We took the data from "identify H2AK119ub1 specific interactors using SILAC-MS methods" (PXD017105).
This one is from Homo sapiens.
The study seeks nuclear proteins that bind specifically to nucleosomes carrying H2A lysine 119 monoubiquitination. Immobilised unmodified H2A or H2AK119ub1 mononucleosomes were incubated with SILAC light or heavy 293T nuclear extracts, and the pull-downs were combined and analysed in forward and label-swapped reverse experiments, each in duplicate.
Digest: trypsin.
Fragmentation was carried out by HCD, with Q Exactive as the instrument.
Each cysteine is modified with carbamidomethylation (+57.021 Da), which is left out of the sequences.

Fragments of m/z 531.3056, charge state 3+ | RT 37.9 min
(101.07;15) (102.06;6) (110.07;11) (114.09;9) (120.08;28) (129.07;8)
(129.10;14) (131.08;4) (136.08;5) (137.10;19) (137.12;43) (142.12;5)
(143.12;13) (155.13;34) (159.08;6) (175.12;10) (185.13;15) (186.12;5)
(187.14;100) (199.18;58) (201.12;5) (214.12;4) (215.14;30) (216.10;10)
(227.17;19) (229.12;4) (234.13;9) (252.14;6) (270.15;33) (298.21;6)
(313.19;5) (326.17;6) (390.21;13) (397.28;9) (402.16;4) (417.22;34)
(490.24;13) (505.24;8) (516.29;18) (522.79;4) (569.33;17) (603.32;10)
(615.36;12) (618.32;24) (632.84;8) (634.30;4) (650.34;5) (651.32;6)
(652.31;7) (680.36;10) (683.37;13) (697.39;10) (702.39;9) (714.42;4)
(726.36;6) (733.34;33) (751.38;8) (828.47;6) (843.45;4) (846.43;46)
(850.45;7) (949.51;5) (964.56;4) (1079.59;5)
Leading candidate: ILTGGADK[+8.0142]NVVVFDK[+8.0142]
Certainty: 99%
Modified residues: a heavy SILAC label on K8 and a heavy SILAC label on K15; Calculated mass: 1590.8952 Da; Precursor mass error: -0.1 ppm; Explained intensity: 37%; Protein match: Pre-mRNA-processing factor 19 (PRPF19, Q9UMS4); Location: 237-251; Organism: Homo sapiens; Observed mass: 1590.895 Da; Order taken from the database: G4-K8
Matched peaks: y1 at 155.13, y2 at 270.15, y3 at 417.22, y4 at 516.29, y5 at 615.36, y6 at 714.42, y7 at 828.47, y12++ at 632.84, y13++ at 683.37, b2 at 227.17, y1-H2O at 137.12, y2-H2O at 252.14, a2 at 199.18, internal TGG at 216.10, internal VVV at 298.21, internal NVV at 313.19, imm. F at 120.08